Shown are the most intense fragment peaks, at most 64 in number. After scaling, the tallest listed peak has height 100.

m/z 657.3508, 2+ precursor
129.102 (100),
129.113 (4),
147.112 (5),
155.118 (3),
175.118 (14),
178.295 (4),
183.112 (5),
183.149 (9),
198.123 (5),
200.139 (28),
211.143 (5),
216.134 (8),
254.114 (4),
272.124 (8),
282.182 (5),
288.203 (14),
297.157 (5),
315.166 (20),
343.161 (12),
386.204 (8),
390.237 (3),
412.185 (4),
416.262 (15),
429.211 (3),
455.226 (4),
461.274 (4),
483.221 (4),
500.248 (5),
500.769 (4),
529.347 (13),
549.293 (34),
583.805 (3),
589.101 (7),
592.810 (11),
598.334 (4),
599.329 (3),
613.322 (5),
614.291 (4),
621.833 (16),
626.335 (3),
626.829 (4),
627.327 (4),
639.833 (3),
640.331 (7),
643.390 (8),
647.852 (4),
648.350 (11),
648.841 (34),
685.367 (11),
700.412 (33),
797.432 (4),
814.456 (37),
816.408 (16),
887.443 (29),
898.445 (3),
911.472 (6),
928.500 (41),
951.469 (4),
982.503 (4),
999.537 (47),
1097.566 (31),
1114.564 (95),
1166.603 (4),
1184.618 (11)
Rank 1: AKDANNGNLQLR, 0.99
Modifications: none | Formula: C53H92N20O19 | Calculated monoisotopic mass: 1312.6848 Da | Precursor error: +1.7 ppm | Bond coverage: 11 of 11 | Source protein: Lupus La protein (SSB, P05455) | Location: 286-297 | Species: Homo sapiens
Annotation:
175.12: y1
288.20: y2
416.26: y3
529.35: y4
643.39: y5
700.41: y6
814.46: y7
928.50: y8
999.54: y9
1114.56: y10
621.83: y11^2+
200.14: b2
315.17: b3
386.20: b4
500.25: b5
614.29: b6
898.45: b9
797.43: y7-NH3
911.47: y8-NH3
982.50: y9-NH3
613.32: y11-NH3^2+
183.11: b2-NH3
297.16: b3-H2O
483.22: b5-NH3
648.35: prec-H2O^2+
648.84: prec-NH3^2+
429.21: KDAN internal
129.11: Imm-R
Looks chimeric with: KSPLAMSHASGVK (2+, m/z 656.86): y1 147.11, b2 216.13, y4 390.24, y5 461.27, y6 598.33, y7 685.37, y8 816.41, y9 887.44, b12 1166.60, y12 1184.62

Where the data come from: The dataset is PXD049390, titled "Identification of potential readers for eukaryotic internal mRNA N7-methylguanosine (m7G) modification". The analysed material came from Homo sapiens. Sample details: strain: HepG2; material: cell lysate; extract: biotinylated RNA probe streptavidin pull-down; fraction: gel band 05. The protease here was trypsin. Data acquired on Orbitrap Fusion Lumos.